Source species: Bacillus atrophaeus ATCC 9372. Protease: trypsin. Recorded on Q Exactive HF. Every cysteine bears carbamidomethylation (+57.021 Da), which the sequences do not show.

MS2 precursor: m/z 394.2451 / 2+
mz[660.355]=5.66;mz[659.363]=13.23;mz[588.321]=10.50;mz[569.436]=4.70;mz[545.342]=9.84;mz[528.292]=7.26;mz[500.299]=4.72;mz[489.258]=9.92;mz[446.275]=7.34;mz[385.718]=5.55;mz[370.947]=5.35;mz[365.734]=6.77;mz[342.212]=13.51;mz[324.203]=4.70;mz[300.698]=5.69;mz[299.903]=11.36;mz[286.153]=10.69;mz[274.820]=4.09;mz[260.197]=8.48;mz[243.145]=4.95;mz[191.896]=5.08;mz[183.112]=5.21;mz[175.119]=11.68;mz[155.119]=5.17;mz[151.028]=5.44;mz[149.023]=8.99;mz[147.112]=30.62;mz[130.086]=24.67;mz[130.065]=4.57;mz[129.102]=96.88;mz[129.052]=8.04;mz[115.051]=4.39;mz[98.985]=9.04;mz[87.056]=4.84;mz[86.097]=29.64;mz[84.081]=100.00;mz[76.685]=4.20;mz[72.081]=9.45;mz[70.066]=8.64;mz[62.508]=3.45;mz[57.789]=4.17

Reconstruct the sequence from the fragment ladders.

The precursor at m/z 394.2451 with charge 2+ has a neutral mass of 786.476 Da.

The y ladder begins at 19.018 (water plus a proton) and is read from the C-terminus:
y1 147.112: +128.094 = K
y2 260.197: +113.085 = L/I
y3 446.275: +186.078 = W
y4 545.342: +99.067 = V
From the final y ion to the full peptide (MH+): 242.14 = a gap that fits E + L/I, or K + N (order open)

b ladder as read from the N-terminus, with a proton (1.007) as the base:
b 115.051: +114.044 = tentatively N, or G + G
b 243.145: +128.094 = K
b 342.212: +99.067 = V
b 528.292: +186.080 = W
The whole peptide (MH+ - H2O) lies 241.18 above the last b ion, matching a gap that fits K + L/I (order open)

So far the sequence reads [gap 114.044]KVWLK, with masses in place of the unread parts. I and L are not distinguished.

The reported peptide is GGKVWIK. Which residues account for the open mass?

GG accounts for the 114.044 gap (calc. 114.043).
Total: 786.475 Da calculated, 786.476 Da from the precursor.

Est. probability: 99%
Annotation: 72.08: imm. V; 84.08: imm. K-NH3; 86.10: imm. L/I; 87.06: a2+; 115.05: b2+; 129.10: y1-H2O+; 130.09: y1-NH3+; 147.11: y1+; 243.15: b3+; 260.20: y2+; 324.20: b4-H2O+; 342.21: b4+; 365.73: y6++; 446.28: y3+; 500.30: a5+; 528.29: b5+; 545.34: y4+